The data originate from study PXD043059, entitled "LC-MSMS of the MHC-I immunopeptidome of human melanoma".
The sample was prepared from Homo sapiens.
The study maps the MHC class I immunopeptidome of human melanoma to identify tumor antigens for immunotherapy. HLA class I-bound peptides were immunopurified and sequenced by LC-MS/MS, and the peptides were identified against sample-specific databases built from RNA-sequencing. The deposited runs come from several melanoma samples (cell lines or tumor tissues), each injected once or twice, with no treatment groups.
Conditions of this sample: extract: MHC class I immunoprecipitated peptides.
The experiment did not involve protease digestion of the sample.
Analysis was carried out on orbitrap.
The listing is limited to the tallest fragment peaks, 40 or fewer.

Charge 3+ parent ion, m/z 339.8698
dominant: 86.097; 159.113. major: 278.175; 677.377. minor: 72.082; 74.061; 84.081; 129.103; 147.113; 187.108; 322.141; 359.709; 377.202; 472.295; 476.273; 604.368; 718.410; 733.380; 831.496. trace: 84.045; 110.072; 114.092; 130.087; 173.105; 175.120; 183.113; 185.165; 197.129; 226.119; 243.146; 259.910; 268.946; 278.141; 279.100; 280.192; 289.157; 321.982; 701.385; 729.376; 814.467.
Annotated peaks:
147.113,y1 +K
74.061,y1 2+
377.202,y3 +TE
476.273,y4 +V
604.368,y5 +K
718.410,y6 +N
359.709,y6 2+
831.496,y7 +I
187.108,b2 +SV
129.103,y1-H2O
130.087,y1-NH3
701.385,y6-NH3
814.467,y7-NH3
159.113,a2
243.146,internal NK
72.082,immonium V
84.045,immonium E-H2O
84.081,immonium K-NH3
86.097,immonium L/I
Peptide call: SVINKVTEK [99%]
PTMs: none
Theoretical neutral mass: 1016.5866 Da
Intensity explained: 61%
Cleavages seen: 6 of 8
Measured neutral mass: 1016.588 Da
Residues the ladder does not order: S1-V2, T7-E8